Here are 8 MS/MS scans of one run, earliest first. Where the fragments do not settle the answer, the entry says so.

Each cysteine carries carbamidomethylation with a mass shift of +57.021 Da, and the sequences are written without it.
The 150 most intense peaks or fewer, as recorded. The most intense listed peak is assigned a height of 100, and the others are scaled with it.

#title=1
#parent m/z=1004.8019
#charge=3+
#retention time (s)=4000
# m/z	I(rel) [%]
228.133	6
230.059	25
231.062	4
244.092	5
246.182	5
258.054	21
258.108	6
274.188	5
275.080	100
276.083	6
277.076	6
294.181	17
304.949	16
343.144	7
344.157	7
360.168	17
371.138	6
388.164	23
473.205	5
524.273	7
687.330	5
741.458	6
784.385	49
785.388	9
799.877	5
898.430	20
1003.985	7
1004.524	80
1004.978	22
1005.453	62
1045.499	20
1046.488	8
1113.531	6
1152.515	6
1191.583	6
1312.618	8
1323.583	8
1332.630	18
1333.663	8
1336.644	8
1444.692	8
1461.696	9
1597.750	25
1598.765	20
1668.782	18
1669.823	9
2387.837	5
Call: CNINEGVEQEAVAHQSTVFNPYTEFK isolated at M+1
ID confidence: fairly confident, 85%
Intensity explained: 54%; Measured neutral mass: 3011.384 Da (M+1 peak); Stretches of unproven order: C1-N2, N4-V12, H14-Q15, S16-V18, T23-E24, F25-K26
Peak labels: 294.181 = y2 +FK; 524.273 = y4 +TE; 687.330 = y5 +Y; 784.385 = y6 +P; 898.430 = y7 +N; 1045.499 = y8 +F; 1332.630 = y11 +STV; 1597.750 = y13 +HQ; 1668.782 = y14 +A; 1312.618 = y23^2+; 275.080 = b2 +CN; 388.164 = b3 +I; 258.054 = b2-NH3; 371.138 = b3-NH3; 360.168 = a3; 228.133 = int NI; 244.092 = int NE; 258.108 = int EQ; 276.083 = b2 M+1; 785.388 = y6 M+1; 1598.765 = y13 M+1

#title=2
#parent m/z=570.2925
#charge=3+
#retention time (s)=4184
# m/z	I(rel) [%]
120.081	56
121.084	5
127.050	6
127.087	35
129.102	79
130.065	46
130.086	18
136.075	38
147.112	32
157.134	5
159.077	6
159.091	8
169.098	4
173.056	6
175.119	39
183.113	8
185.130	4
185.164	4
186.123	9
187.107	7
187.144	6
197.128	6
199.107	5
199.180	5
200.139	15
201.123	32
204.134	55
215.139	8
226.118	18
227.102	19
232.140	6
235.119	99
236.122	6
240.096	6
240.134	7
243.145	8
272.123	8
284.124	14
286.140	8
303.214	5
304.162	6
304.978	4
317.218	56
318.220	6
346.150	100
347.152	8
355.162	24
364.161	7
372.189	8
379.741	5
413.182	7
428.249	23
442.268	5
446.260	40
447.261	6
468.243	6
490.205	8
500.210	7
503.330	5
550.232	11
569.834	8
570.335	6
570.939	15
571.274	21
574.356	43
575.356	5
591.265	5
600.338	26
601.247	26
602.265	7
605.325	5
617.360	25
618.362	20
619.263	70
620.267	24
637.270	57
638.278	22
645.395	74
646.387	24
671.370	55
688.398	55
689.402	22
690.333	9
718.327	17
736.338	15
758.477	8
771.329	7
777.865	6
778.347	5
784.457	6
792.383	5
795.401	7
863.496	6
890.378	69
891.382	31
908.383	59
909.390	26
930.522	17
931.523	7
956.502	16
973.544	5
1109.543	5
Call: HPEWSVGDIAK[+43.0058]ELGK
ID confidence: fairly confident, 90%
Intensity explained: 62%; Measured neutral mass: 1707.856 Da; Stretches of unproven order: H1-P2, G7-D8
Peak labels: 147.112 = y1 +K; 204.134 = y2 +G; 317.218 = y3 +L; 446.260 = y4 +E; 617.360 = y5 +K[+43.0058]; 688.398 = y6 +A; 235.119 = b2 +HP; 364.161 = b3 +E; 550.232 = b4 +W; 637.270 = b5 +S; 736.338 = b6 +V; 908.383 = b8 +GD; 129.102 = y1-H2O; 130.086 = y1-NH3; 186.123 = y2-H2O; 187.107 = y2-NH3; 428.249 = y4-H2O; 600.338 = y5-NH3; 671.370 = y6-NH3; 784.457 = y7-NH3; 956.502 = y9-NH3; 346.150 = b3-H2O; 619.263 = b5-H2O; 718.327 = b6-H2O; 890.378 = b8-H2O; 157.134 = int IA-CO; 173.056 = int GD; 185.130 = int IA; 199.107 = int PE-CO; 227.102 = int PE; 243.145 = int AK[+43.0058]; 272.123 = int VGD; 286.140 = int GDI; 372.189 = int AK[+43.0058]E; 413.182 = int PEW; 500.210 = int PEWS; 159.091 = Imm-W; 236.122 = b2 M+1; 318.220 = y3 M+1; 347.152 = b3-H2O M+1; 447.261 = y4 M+1; 618.362 = y5 M+1; 620.267 = b5-H2O M+1; 638.278 = b5 M+1; 689.402 = y6 M+1; 891.382 = b8-H2O M+1; 909.390 = b8 M+1

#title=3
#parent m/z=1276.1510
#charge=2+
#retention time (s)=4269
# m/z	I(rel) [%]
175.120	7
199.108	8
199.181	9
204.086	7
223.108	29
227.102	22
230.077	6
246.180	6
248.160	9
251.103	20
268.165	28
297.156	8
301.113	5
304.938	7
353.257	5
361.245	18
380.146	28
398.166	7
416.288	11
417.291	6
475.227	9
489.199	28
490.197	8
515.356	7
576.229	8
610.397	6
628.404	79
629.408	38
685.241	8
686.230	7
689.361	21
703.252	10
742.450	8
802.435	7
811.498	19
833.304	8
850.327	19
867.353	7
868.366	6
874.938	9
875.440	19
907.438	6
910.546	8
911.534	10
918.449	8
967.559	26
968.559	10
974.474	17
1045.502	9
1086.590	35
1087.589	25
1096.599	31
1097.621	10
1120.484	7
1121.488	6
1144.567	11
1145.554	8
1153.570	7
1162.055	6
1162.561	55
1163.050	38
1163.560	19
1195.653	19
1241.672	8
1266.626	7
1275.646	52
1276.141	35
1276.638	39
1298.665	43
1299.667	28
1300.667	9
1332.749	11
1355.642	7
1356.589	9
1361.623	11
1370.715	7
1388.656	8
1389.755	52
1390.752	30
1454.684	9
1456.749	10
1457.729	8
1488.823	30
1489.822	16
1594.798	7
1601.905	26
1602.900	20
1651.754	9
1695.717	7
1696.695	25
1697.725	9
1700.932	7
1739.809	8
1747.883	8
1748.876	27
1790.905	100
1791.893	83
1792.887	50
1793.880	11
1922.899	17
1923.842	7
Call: IIPEFDSPGHSESWGPANPGLLTK isolated at M+2
ID confidence: leaning, 70%
Close rivals: IIPEFDSPGHSESWGPAN[+0.9840]PGLLTK isolated at M+1 [doubtful, 15%]
The extra dalton could be deamidation or an isotope peak.
Measured neutral mass: 2550.287 Da (M+2 peak)
Peak labels (first sequence): 248.160 = y2 +TK; 361.245 = y3 +L; 628.404 = y6 +PGL; 742.450 = y7 +N; 910.546 = y9 +PA; 967.559 = y10 +G; 1456.749 = y14; 1747.883 = y17 +PGH; 1162.055 = y22^2+; 610.397 = y6-H2O; 1162.561 = b11-H2O; 199.181 = a2; 1266.626 = p-NH3^2+; 629.408 = y6 M+1; 968.559 = y10 M+1; 1163.560 = b11-H2O M+1; 1748.876 = y17 M+1

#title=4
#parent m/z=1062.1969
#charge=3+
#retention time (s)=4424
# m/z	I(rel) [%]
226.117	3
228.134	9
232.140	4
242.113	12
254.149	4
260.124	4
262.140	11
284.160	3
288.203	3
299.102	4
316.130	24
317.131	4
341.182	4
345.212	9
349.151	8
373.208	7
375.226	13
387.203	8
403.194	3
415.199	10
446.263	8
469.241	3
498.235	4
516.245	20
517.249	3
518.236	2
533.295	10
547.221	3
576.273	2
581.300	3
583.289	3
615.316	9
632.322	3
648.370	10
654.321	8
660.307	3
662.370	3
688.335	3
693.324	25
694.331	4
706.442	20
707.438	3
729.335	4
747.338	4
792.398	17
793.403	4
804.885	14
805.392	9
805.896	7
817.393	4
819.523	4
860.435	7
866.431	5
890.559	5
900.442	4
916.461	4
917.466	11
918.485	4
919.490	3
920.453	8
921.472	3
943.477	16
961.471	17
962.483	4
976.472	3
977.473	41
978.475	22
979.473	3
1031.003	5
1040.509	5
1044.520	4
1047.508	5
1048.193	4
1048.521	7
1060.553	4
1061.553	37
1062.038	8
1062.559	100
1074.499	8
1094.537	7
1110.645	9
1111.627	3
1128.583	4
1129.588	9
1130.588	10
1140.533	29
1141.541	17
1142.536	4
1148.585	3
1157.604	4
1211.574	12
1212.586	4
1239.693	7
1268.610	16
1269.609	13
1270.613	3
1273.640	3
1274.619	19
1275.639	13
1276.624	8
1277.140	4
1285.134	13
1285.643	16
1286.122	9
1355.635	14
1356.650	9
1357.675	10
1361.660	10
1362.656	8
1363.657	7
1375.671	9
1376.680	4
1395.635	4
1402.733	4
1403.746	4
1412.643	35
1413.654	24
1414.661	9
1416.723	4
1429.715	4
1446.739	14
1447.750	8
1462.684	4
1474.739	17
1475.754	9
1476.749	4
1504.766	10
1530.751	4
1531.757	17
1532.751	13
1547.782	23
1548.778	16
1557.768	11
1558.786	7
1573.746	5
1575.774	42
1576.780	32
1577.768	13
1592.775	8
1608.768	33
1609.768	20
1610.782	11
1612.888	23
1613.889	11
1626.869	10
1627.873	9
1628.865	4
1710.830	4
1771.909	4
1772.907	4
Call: TVWEVPNRYESLTPVGSGAYGQVCSALDK isolated at M+1
ID confidence: fairly confident, 90%
Intensity explained: 55%; Measured neutral mass: 3183.569 Da (M+1 peak); Stretches of unproven order: T1-W3, P6-E10, P14-V15, D28-K29
Peak labels: 262.140 = y2 +DK; 375.226 = y3 +L; 446.263 = y4 +A; 533.295 = y5 +S; 693.324 = y6 +C; 792.398 = y7 +V; 920.453 = y8 +Q; 977.473 = y9 +G; 1140.533 = y10 +Y; 1211.574 = y11 +A; 1268.610 = y12 +G; 1355.635 = y13 +S; 1412.643 = y14 +G; 1608.768 = y16 +PV; 804.885 = y16^2+; 1285.134 = y24^2+; 387.203 = b3 +TVW; 516.245 = b4 +E; 615.316 = b5 +V; 1274.619 = b10; 1361.660 = b11 +S; 1474.739 = b12 +L; 1575.774 = b13 +T; 1771.909 = b15 +PV; 1395.635 = y14-NH3; 1276.624 = y24-NH3^2+; 498.235 = b4-H2O; 1557.768 = b13-H2O; 1446.739 = a12; 1547.782 = a13; 228.134 = int QV; 254.149 = int PVG; 316.130 = int WE; 341.182 = int PVGS; 349.151 = int YGQ; 415.199 = int VWE; 469.241 = int PVGSGA; 660.307 = int PNRYE; 747.338 = int PNRYES; 317.131 = int WE M+1; 517.249 = b4 M+1; 694.331 = y6 M+1; 793.403 = y7 M+1; 805.392 = y16^2+ M+1; 805.896 = y16^2+ M+2; 978.475 = y9 M+1; 979.473 = y9 M+2; 1141.541 = y10 M+1; 1142.536 = y10 M+2; 1212.586 = y11 M+1; 1269.609 = y12 M+1; 1270.613 = y12 M+2; 1285.643 = y24^2+ M+1; 1362.656 = b11 M+1; 1363.657 = b11 M+2; 1413.654 = y14 M+1; 1414.661 = y14 M+2; 1447.750 = a12 M+1; 1475.754 = b12 M+1; 1476.749 = b12 M+2; 1548.778 = a13 M+1; 1576.780 = b13 M+1; 1609.768 = y16 M+1; 1610.782 = y16 M+2; 1772.907 = b15 M+1

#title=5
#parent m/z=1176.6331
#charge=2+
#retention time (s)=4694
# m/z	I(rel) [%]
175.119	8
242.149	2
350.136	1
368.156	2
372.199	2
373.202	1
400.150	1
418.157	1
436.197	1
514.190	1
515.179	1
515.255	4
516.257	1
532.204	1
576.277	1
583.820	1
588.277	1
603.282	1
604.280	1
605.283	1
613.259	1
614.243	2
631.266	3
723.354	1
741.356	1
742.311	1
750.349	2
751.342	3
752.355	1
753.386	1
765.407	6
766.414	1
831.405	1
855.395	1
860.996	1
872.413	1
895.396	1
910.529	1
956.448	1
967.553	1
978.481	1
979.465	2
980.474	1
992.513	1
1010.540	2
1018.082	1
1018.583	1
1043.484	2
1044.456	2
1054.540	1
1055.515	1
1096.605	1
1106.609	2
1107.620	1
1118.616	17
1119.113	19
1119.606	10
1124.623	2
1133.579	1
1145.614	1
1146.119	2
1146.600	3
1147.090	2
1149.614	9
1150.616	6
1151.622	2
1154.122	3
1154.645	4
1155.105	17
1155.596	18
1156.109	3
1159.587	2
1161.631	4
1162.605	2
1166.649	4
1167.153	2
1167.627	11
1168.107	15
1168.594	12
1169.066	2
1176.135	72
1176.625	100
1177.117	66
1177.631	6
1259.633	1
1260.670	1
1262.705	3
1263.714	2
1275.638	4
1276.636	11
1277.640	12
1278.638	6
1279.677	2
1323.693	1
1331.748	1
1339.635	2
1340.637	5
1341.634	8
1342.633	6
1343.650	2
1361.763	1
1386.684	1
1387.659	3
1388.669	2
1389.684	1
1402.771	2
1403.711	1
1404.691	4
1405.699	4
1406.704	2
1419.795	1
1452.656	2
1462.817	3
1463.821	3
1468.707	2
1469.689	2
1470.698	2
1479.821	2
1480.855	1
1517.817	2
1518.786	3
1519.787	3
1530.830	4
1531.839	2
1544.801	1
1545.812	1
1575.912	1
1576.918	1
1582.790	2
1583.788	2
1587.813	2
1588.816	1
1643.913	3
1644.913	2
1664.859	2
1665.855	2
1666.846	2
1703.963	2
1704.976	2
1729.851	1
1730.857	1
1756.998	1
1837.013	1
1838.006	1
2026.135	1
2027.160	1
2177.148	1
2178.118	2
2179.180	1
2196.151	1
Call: DSNTNVQITVIPWIVRPNER isolated at M+1
ID confidence: fairly confident, 90%
Intensity explained: 34%; Measured neutral mass: 2351.252 Da (M+1 peak); Stretches of unproven order: S2-N3, Q7-I8, T9-I11, P12-R16, P17-E19
Peak labels: 175.119 = y1 +R; 515.255 = y4 +PNE; 1166.649 = y9; 1479.821 = y12 +TVI; 860.996 = y14^2+ +QI; 910.529 = y15^2+ +V; 967.553 = y16^2+ +N; 1018.082 = y17^2+ +T; 1118.616 = y19^2+ +SN; 418.157 = b4; 532.204 = b5 +N; 631.266 = b6 +V; 872.413 = b8 +QI; 1837.013 = b16; 2177.148 = b19 +PNE; 753.386 = y6-NH3; 1149.614 = y9-NH3; 1262.705 = y10-NH3; 1361.763 = y11-NH3; 1462.817 = y12-NH3; 1575.912 = y13-NH3; 1703.963 = y14-NH3; 400.150 = b4-H2O; 514.190 = b5-H2O; 515.179 = b5-NH3; 613.259 = b6-H2O; 614.243 = b6-NH3; 742.311 = b7-NH3; 855.395 = b8-NH3; 956.448 = b9-NH3; 1055.515 = b10-NH3; 1168.594 = b11-NH3; 1167.627 = p-NH3^2+; 1176.135 = p^2+; 516.257 = y4 M+1; 1018.583 = y17^2+ M+1; 1119.113 = y19^2+ M+1; 1119.606 = y19^2+ M+2; 1150.616 = y9-NH3 M+1; 1151.622 = y9-NH3 M+2; 1263.714 = y10-NH3 M+1; 1463.821 = y12-NH3 M+1; 1576.918 = y13-NH3 M+1; 1704.976 = y14-NH3 M+1; 1838.006 = b16 M+1

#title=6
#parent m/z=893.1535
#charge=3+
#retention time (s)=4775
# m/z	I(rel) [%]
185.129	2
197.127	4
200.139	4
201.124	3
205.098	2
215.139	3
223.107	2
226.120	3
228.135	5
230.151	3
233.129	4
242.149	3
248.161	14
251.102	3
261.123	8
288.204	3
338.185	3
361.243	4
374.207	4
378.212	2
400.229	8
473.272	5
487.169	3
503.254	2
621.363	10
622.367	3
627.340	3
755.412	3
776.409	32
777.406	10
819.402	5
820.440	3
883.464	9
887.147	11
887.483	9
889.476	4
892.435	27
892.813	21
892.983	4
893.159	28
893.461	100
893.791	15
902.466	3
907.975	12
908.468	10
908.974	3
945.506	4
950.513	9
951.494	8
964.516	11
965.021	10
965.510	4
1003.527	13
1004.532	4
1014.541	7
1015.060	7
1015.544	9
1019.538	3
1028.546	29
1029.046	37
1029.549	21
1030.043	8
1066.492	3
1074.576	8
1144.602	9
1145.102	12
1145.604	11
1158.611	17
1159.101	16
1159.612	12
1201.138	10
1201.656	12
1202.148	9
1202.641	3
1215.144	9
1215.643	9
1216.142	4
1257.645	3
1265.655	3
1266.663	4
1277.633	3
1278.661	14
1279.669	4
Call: ERDLIQQIEEYRLQIQPYLTK isolated at M+1
ID confidence: fairly confident, 90%
Intensity explained: 36%; Measured neutral mass: 2676.439 Da (M+1 peak); Stretches of unproven order: E1-I5, I8-Q14, P17-Y18
Peak labels: 248.161 = y2 +TK; 361.243 = y3 +L; 621.363 = y5 +PY; 627.340 = b5; 755.412 = b6 +Q; 378.212 = b6^2+; 883.464 = b7 +Q; 907.975 = b14^2+; 964.516 = b15^2+ +I; 1028.546 = b16^2+ +Q; 1158.611 = b18^2+ +PY; 1215.144 = b19^2+ +L; 1265.655 = b20^2+ +T; 230.151 = y2-H2O; 1019.538 = b16-H2O^2+; 887.147 = p-NH3^3+; 892.813 = p^3+; 374.207 = int PYL; 622.367 = y5 M+1; 887.483 = p-NH3^3+ M+1; 908.468 = b14^2+ M+1; 908.974 = b14^2+ M+2; 965.021 = b15^2+ M+1; 1029.046 = b16^2+ M+1; 1029.549 = b16^2+ M+2; 1030.043 = b16^2+ M+3; 1215.643 = b19^2+ M+1; 1216.142 = b19^2+ M+2

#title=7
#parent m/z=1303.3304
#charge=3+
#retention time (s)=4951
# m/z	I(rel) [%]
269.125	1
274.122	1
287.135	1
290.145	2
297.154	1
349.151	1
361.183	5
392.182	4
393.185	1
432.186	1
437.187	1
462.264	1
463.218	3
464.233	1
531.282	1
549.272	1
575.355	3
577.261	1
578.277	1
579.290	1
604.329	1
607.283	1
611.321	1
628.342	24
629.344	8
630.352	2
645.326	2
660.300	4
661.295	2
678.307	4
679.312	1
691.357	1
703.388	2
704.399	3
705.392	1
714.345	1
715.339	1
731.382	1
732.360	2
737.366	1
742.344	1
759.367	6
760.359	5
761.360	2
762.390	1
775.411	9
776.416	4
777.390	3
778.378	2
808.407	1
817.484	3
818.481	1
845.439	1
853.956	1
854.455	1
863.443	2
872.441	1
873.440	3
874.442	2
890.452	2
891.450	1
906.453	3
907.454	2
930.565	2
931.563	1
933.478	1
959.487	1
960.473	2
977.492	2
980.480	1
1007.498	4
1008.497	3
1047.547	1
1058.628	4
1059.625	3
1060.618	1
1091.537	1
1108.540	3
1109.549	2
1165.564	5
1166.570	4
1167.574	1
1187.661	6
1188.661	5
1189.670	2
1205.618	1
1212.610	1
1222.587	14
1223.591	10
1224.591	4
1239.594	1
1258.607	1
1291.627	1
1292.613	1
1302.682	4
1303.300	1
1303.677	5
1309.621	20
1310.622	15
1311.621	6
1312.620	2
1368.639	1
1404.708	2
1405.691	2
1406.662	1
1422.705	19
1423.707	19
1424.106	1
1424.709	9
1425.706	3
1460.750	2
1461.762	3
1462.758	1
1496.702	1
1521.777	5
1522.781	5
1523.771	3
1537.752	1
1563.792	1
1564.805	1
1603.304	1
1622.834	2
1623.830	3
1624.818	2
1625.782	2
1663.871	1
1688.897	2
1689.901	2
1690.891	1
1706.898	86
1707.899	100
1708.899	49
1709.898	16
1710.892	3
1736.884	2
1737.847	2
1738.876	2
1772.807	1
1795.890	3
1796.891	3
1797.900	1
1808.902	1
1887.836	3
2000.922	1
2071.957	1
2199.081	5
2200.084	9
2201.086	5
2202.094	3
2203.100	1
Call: AAIPNHVIQMLNNFPSNLHPMSQFSAAITALNTESK isolated at M+1
ID confidence: fairly confident, 85%
Intensity explained: 5%; Measured neutral mass: 3906.969 Da (M+1 peak); Stretches of unproven order: A1-H6, I8-F14, P15-H19, P20-F24, S25-A26, A27-I28, T33-K36
Peak labels: 464.233 = y4; 578.277 = y5 +N; 691.357 = y6 +L; 762.390 = y7 +A; 863.443 = y8 +T; 1047.547 = y10 +AI; 1205.618 = y12 +SA; 1795.890 = y17; 604.329 = b6; 703.388 = b7 +V; 1563.792 = b14; 845.439 = y8-H2O; 959.487 = y9-NH3; 732.360 = y14-NH3^2+; 775.411 = y15-H2O^2+; 1537.752 = y28-NH3^2+; 1564.805 = b14 M+1; 1796.891 = y17 M+1; 1797.900 = y17 M+2

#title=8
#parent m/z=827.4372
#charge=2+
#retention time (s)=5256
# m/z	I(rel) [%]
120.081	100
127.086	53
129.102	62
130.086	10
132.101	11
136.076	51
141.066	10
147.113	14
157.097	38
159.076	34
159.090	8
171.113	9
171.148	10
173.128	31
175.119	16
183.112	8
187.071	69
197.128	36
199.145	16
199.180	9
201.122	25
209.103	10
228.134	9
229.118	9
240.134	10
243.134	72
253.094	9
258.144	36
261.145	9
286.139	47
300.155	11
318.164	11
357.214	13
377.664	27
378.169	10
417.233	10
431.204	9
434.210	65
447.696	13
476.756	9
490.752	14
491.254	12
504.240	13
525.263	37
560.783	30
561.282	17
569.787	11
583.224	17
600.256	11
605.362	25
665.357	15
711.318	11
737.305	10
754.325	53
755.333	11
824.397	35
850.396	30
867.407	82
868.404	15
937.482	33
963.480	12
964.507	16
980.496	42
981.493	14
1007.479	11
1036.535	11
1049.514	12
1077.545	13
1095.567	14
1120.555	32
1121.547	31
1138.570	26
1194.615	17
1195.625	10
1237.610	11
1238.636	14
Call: AHDMQK[+43.0058]LISAVVGEL
ID confidence: fairly confident, 90%
Intensity explained: 44%; Measured neutral mass: 1652.860 Da; Stretches of unproven order: A1-H2, D3-Q5, S9-A10
Peak labels: 132.101 = y1 +L; 261.145 = y2 +E; 318.164 = y3 +G; 417.233 = y4 +V; 209.103 = b2 +AH; 583.224 = b5 +DMQ; 754.325 = b6 +K[+43.0058]; 867.407 = b7 +L; 434.210 = b7^2+; 980.496 = b8 +I; 490.752 = b8^2+; 1138.570 = b10 +SA; 569.787 = b10^2+; 243.134 = y2-H2O; 300.155 = y3-H2O; 737.305 = b6-NH3; 850.396 = b7-NH3; 963.480 = b8-NH3; 1049.514 = b9-H2O; 525.263 = b9-H2O^2+; 1120.555 = b10-H2O; 560.783 = b10-H2O^2+; 240.134 = int SAV-H2O; 258.144 = int SAV; 286.139 = int VGE; 357.214 = int SAVV; 431.204 = int MQK[+43.0058]; 491.254 = b8^2+ M+1; 561.282 = b10-H2O^2+ M+1; 755.333 = b6 M+1; 868.404 = b7 M+1; 981.493 = b8 M+1

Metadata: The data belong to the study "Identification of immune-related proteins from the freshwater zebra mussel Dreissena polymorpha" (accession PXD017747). In terms of species, the sample is from Dreissena polymorpha. The digesting enzyme was trypsin. Source instrument: Q Exactive HF.